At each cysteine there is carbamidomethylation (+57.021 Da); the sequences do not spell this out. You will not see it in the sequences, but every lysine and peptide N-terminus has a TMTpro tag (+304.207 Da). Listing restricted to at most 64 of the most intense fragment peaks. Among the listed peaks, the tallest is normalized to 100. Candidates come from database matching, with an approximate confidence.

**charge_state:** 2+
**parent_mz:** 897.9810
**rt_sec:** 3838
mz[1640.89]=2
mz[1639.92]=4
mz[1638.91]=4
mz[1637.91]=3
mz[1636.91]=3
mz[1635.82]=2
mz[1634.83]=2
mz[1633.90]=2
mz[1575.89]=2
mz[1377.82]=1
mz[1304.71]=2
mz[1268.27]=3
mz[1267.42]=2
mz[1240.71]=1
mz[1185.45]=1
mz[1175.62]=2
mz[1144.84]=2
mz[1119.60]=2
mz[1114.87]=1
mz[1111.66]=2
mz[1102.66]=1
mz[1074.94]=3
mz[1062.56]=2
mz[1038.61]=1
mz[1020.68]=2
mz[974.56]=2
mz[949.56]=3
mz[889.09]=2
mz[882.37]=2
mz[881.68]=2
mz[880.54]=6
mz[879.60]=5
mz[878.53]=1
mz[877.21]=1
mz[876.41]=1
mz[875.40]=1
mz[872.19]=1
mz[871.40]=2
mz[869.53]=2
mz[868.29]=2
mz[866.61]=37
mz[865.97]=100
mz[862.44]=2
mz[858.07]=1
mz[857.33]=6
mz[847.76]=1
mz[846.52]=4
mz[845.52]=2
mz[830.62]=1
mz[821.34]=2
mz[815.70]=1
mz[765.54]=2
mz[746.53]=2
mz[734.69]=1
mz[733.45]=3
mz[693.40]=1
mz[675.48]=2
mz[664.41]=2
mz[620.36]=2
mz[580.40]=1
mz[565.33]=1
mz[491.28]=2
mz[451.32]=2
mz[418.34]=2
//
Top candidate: WELLQQM(ox)NVGTR
Confidence: 70%
Other possibilities: n/a
Assigned peaks:
b2 620.36
b3 733.45
y7 821.34
b4 846.52
p-H2O²⁺ 889.09
y8 949.56
b6 1102.66
y10 1175.62
y11 1304.71

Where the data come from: This sample is of Homo sapiens origin. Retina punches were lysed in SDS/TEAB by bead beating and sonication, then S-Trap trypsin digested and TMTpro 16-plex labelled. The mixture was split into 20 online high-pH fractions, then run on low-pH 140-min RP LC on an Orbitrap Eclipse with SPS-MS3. The sample: material: retina (macular punch inferior to fovea); mixed in multiplex: post-mortem interval 12 h and 18 h, 7 donors; fraction: high pH fraction 30% acetonitrile. Protein cleavage by trypsin. Acquisition details: instrument Orbitrap Eclipse, fragmentation CID. MS2 resolution: low (0.5 m/z tolerance).